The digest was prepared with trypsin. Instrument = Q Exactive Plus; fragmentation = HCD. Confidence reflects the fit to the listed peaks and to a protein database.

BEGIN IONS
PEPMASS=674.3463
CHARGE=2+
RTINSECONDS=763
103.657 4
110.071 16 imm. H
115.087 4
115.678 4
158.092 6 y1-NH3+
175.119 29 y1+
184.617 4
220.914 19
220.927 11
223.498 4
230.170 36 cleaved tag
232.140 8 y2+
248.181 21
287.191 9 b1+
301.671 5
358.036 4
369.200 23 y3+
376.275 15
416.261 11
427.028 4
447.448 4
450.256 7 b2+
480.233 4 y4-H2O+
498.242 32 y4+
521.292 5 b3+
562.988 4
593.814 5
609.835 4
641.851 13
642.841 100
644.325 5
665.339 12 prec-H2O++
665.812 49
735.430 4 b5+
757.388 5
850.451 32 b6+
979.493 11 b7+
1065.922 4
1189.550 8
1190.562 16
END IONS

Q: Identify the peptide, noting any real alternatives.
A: [+229.1629]-GYATIDEHGR
Confidence in the match: very strong

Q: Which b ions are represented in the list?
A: b1, b2, b3, b5, b6 and b7.

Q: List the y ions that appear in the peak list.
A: y1, y2, y3 and y4.

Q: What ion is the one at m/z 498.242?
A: It is y4+ at m/z 498.242: the last 4 residues (EHGR), charge 1+.